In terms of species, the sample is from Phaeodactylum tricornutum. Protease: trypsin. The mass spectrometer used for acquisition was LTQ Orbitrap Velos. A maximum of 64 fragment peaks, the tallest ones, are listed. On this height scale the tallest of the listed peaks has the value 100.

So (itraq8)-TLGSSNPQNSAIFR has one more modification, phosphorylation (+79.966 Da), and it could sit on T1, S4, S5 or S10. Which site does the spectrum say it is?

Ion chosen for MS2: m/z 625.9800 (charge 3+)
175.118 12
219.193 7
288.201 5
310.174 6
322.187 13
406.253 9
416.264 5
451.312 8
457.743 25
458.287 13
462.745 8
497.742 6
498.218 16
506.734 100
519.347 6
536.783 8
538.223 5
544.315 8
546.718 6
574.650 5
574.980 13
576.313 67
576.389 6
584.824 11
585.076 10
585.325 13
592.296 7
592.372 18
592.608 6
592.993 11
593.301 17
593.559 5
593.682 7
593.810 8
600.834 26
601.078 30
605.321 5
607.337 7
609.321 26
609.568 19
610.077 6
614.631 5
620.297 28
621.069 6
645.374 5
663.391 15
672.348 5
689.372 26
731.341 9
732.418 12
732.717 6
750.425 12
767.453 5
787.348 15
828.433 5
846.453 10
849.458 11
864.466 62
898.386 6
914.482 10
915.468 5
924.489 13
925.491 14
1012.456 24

What is seen for y8++ at 506.734, b6 at 864.466 and y8 at 1012.456 fits S10 and does not fit S5. A modification at S10 accounts for y8++ at 506.734, b6 at 864.466 and y8 at 1012.456, whereas one at S4 does not. The observation of y8++ at 506.734, b6 at 864.466 and y8 at 1012.456 is consistent with S10 and inconsistent with T1. Modified at S10: (itraq8)-TLGSSNPQNS(ph)AIFR.

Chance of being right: 0.99
Marked peaks: 175.118 [y1], 322.187 [y2], 787.348 [y6], 1012.456 [y8], 506.734 [y8++], 406.253 [b1], 519.347 [b2], 663.391 [b4], 750.425 [b5], 864.466 [b6], 689.372 [y6-H3PO4], 898.386 [y7-NH3], 914.482 [y8-H3PO4], 457.743 [y8-H3PO4++], 498.218 [y8-NH3++], 645.374 [b4-H2O], 732.418 [b5-H2O], 846.453 [b6-H2O], 620.297 [p-NH3+++]